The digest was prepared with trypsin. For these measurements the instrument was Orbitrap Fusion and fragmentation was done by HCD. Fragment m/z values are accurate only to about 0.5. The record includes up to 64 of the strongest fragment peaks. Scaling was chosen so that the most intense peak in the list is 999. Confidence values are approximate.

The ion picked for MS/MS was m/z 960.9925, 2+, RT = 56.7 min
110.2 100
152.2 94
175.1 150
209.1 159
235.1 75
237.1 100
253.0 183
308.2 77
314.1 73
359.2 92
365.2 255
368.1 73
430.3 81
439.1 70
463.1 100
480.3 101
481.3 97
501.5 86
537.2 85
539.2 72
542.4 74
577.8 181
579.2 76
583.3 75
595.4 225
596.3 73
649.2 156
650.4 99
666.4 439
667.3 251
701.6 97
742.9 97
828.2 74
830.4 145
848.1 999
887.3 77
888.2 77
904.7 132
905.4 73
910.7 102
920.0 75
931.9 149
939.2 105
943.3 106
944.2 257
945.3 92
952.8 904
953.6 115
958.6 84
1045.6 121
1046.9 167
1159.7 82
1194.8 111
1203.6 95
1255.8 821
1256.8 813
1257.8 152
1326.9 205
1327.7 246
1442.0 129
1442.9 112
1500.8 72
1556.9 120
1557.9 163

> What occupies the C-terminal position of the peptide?
It is arginine (R).

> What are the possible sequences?
LNHDDAPLSQEALSAAIR
Chance of being right: 99%
Lower-ranked matches: none

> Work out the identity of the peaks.
immonium H at 110.2 | y1 at 175.1 | y3 at 359.2 | b3 at 365.2 | y4 at 430.3 | b4-NH3 at 463.1 | b4 at 480.3 | b5 at 595.4 | b5 isotope at 596.3 | b6-NH3 at 649.2 | b6 at 666.4 | b6 isotope at 667.3 | y7 at 701.6 | y8 at 830.4 | y17++ at 904.7 | y9 at 958.6 | y10 at 1045.6 | b11-NH3 at 1203.6 | y12 at 1255.8 | y12 isotope at 1256.8 | y13 at 1326.9 | y14 at 1442.0 | y14 isotope at 1442.9 | y15 at 1556.9